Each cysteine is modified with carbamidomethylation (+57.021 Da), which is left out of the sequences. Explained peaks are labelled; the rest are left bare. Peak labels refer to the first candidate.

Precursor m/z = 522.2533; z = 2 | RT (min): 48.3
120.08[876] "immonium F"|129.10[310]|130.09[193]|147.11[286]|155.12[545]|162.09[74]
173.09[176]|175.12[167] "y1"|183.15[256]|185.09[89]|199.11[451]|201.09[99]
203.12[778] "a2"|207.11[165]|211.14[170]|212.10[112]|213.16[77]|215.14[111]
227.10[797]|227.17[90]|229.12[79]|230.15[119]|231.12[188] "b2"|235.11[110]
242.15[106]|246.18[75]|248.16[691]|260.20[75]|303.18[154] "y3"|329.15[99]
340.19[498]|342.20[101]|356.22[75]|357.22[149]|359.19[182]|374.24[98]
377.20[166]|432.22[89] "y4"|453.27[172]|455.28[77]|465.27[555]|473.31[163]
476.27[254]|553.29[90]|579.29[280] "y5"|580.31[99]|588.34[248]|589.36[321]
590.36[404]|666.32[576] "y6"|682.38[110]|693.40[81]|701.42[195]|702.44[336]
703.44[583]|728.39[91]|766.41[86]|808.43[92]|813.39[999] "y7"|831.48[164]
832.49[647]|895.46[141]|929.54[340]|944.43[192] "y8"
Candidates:
1. VMFSFEAGR - 99%
Formula: C47H70N12O13S; Error: +1.4 ppm; Matched intensity: 27%; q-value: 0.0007; Precursor neutral mass: 1042.492 Da; Order taken from the database: A7-G8
Likely co-fragmented peptide: LPEILVETK (2+), giving y1 147.11, b2 211.14, y2 248.16, b3 340.19, y3 377.20, b4 453.27, y4 476.27, y5 589.36, y6 702.44, y7 831.48

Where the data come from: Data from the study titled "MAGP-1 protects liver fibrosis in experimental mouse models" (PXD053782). Taxonomy: Mus musculus. The study asks how loss of the microfibril protein MFAP-2 affects the extracellular matrix in fibrotic mouse liver. Livers from Mfap2 knockout mice and wild-type littermates, both given carbon tetrachloride (CCl4) for 8 weeks, were decellularized, and the insoluble matrisome of the scaffolds was compared by label-free proteomics. The enzyme used for digestion was trypsin. Setup: LTQ Orbitrap Elite, HCD.